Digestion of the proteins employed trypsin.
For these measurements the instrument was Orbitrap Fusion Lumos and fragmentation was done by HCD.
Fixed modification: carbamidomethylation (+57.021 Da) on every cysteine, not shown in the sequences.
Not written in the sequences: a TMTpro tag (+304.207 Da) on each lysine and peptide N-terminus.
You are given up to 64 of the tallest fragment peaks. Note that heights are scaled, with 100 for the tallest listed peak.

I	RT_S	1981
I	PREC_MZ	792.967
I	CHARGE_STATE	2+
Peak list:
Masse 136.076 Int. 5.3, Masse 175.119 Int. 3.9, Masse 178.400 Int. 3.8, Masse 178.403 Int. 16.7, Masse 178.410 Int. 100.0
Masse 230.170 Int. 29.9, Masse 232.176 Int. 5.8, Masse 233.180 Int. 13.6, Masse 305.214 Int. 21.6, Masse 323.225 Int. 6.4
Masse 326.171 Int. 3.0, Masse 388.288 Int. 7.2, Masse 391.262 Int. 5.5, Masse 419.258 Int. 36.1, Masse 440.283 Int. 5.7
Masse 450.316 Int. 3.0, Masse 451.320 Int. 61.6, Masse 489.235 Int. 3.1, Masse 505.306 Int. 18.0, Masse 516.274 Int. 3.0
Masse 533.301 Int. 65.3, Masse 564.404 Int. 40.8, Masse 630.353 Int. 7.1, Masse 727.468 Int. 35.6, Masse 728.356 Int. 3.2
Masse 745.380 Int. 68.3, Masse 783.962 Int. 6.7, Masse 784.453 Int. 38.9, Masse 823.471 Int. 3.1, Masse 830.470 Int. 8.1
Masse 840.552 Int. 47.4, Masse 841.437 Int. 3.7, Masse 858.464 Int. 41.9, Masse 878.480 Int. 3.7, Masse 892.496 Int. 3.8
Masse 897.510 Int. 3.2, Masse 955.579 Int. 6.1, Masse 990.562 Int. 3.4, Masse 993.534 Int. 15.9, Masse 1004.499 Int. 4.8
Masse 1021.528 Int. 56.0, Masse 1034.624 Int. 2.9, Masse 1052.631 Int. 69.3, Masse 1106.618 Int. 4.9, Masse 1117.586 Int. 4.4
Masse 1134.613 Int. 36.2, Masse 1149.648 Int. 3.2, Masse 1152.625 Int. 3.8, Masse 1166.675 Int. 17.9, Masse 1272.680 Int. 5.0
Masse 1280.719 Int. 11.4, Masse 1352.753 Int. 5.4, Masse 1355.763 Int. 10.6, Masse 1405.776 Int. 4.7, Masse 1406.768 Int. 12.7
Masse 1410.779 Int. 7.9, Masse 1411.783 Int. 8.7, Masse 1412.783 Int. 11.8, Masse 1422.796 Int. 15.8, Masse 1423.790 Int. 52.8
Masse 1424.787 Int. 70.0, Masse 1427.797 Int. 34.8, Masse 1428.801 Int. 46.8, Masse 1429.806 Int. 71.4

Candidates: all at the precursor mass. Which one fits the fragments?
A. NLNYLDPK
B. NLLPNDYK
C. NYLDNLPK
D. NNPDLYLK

Answer: D
Ion types: b and y; matched: 4 for A, 4 for B, 4 for C and 14 for D.

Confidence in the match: confident
Peak assignments:
451.320  y1
564.404  y2
727.468  y3
840.552  y4
955.579  y5
1052.631  y6
1166.675  y7
419.258  b1
533.301  b2
630.353  b3
745.380  b4
858.464  b5
1021.528  b6
1134.613  b7
1034.624  y6-H2O
1149.648  y7-NH3
516.274  b2-NH3
728.356  b4-NH3
841.437  b5-NH3
1004.499  b6-NH3
1117.586  b7-NH3
391.262  a1
505.306  a2
830.470  a5
993.534  a6
1106.618  a7
783.962  parent-H2O^2+
784.453  parent-NH3^2+
326.171  internal PDL
489.235  internal PDLY
136.076  imm Y
305.214  whole tag